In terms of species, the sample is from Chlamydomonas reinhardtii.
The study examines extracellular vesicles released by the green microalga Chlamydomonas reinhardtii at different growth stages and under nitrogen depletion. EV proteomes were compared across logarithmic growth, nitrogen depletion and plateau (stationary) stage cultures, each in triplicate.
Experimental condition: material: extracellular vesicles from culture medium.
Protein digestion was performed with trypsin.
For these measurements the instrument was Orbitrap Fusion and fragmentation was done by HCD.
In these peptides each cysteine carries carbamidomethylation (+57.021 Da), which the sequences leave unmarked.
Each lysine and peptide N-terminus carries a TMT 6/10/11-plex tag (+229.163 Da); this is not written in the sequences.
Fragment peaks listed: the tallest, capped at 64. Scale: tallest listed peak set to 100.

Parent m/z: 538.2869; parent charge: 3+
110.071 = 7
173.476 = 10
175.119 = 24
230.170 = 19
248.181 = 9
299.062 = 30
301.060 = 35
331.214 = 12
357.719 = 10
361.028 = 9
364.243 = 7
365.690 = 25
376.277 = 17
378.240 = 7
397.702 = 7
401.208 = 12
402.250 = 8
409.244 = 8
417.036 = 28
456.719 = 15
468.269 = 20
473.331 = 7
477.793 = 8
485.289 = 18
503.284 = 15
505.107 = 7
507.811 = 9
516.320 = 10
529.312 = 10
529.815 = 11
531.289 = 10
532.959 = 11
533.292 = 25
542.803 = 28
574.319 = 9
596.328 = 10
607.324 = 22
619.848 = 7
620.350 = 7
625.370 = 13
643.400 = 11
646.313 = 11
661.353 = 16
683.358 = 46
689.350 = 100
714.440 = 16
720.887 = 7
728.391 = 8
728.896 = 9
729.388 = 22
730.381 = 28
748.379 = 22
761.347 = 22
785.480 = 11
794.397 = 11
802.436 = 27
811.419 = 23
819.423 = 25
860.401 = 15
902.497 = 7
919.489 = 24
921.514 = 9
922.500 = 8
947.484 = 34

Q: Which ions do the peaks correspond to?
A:
y1 +R	175.119
y4 +HGV	468.269
y5 +Q	596.328
y6 +S	683.358
y7 +Q	811.419
b2 +LC	503.284
b3 +A	574.319
b4 +D	689.350
b5 +I	802.436
y7-NH3	794.397
y7-NH3²⁺	397.702
a4	661.353
imm H	110.071
intact tag	230.170

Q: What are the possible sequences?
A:
1) LCADIQSQHGVR (secure)

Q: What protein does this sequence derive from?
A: 3-oxoacyl-[acyl-carrier-protein] reductase (CHLRE_12g495850v5, A8JDL8), residues 51 to 62.

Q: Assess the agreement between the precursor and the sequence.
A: Computed m/z 538.2857, giving +2.1 ppm error.

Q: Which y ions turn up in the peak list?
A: y1, y4, y5, y6 and y7.